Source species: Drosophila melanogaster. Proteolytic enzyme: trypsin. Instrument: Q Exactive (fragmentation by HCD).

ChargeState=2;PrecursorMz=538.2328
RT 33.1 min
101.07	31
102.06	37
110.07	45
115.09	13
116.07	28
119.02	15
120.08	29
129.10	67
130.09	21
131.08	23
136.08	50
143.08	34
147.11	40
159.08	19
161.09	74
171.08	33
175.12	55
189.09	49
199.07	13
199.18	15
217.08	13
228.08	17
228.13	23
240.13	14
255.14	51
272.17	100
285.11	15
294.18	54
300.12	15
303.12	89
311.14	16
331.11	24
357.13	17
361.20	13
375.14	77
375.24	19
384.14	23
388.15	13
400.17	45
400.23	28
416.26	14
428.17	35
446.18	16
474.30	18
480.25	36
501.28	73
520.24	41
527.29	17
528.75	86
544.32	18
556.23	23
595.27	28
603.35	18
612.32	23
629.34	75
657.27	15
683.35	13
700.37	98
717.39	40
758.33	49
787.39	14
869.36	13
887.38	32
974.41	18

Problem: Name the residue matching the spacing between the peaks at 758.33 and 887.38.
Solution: For a gap of 129.05, the match is glutamate (E), with residue mass 129.04.

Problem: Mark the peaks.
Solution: y1 +K (147.11), y2 +F (294.18), y4 +GE (480.25), y5 +D (595.27), y6 +Y (758.33), y7 +E (887.38), y8 +S (974.41), b2 +TS (189.09), y1-H2O (129.10), y1-NH3 (130.09), y7-H2O (869.36), b2-H2O (171.08), b3-H2O (300.12), a2 (161.09), E immonium (102.06), F immonium (120.08), Y immonium (136.08)

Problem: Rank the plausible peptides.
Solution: TSEYDGEFK (confidence 99%)

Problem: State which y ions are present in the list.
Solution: y1, y2, y4, y5, y6, y7 and y8.

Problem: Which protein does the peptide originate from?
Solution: Eukaryotic translation initiation factor 2 subunit 1 (eIF2alpha, P41374), residues 260 to 268.

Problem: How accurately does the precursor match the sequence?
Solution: With a calculated m/z of 538.2326, the error comes to +0.4 ppm.

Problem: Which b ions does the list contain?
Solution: b2.